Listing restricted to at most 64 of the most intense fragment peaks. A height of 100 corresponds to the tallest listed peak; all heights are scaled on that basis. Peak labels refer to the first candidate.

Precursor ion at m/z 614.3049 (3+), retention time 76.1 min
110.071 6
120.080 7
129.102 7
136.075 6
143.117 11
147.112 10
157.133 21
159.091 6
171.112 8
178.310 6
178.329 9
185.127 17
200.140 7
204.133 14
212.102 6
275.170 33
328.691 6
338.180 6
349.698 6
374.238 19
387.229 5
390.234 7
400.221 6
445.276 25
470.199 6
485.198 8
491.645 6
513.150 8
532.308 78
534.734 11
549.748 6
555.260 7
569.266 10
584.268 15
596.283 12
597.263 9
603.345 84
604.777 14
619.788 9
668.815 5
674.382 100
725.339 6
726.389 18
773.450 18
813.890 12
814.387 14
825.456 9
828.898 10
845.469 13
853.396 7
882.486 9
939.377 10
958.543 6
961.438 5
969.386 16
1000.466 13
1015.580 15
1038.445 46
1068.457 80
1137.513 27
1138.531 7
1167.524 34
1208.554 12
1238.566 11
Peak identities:
ion	m/z
y1	147.112
y2	204.133
y3	275.170
y4	374.238
y5	445.276
y8	674.382
y9	773.450
y9^2	387.229
y13^2	619.788
y17^2	828.898
b2	185.127
b5	532.308
b6	603.345
b9	969.386
b10	1068.457
b11	1167.524
b12	1238.566
y1-H2O	129.102
y8-H2O^2	328.691
a2	157.133
VA-CO internal	143.117
VA internal	171.112
Imm-Y	136.075
ID: ALAYLASPEVVAASAVAGK and an iron(III) ion in place of three protons (+52.911 Da), position not fixed by the fragments - 90%
Measured neutral mass: 1839.893 Da

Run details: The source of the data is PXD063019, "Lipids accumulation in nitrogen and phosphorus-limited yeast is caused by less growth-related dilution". Species listed for the study: Yarrowia lipolytica and Rhodotorula toruloides. The enzyme used for digestion was trypsin. Frag. method: HCD.